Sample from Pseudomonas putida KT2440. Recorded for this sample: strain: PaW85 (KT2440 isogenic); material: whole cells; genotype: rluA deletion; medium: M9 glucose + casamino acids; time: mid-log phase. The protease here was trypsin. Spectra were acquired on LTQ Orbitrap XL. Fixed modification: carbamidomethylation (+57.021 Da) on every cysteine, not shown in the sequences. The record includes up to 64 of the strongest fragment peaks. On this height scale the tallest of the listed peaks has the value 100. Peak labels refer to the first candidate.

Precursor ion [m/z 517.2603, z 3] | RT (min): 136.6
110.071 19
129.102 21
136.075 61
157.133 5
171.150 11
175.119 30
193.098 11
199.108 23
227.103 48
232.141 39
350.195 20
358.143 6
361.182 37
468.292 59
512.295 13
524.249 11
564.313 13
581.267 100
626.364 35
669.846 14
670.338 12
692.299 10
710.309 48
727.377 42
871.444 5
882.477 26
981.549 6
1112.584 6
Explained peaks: 175.119 [y(1)]; 232.141 [y(2)]; 361.182 [y(3)]; 524.249 [y(4)]; 581.267 [y(5)]; 710.309 [y(6)]; 564.313 [b(5)]; 727.377 [b(6)]; 692.299 [y(6)-H2O]; 157.133 [a(2)]; 110.071 [immonium H]; 136.075 [immonium Y]
Candidate: LALHEYLEGYEGR 0.99
Calculated monoisotopic mass: 1548.7573 Da
Error: +1.2 ppm
Explained intensity: 57%
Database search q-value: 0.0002
Likely interfering peptide: VVKGNQVPEMVEQLHSIR (4+), giving 512.295 [y(4)]; 626.364 [b(6)]; 882.477 [y(7)]; 981.549 [y(8)]; 1112.584 [y(9)]